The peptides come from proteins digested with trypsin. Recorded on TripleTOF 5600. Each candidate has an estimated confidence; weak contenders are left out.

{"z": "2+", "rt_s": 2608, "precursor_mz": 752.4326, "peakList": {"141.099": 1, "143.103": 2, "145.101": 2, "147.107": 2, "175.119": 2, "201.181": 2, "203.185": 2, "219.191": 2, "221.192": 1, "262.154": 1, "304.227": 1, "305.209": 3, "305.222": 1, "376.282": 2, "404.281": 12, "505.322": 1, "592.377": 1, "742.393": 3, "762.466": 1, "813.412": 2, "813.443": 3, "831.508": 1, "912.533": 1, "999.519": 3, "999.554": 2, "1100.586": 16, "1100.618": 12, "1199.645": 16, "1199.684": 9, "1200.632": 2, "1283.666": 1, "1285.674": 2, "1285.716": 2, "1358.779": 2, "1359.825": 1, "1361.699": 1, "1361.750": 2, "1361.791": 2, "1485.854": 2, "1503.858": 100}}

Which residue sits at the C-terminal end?
Arginine, R.

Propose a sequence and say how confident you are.
1. [+304.2054]-VTSVASFFVSR, almost certain

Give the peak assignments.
{"y10": 1100.586, "b1": 404.281, "y9": 999.519, "y6": 742.393, "y7": 813.412, "y1": 175.119, "a1": 376.282, "b2": 505.322, "b5": 762.466, "y2": 262.154}

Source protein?
Uncharacterized protein (Ahy_A04g017076, A0A445D9V9), residues 262 to 272.

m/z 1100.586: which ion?
m/z 1100.586 is y10: the last 10 residues (TSVASFFVSR), charge 1+.

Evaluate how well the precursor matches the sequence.
The calculated m/z equals 752.4273; accordingly, the error equals +7.1 ppm.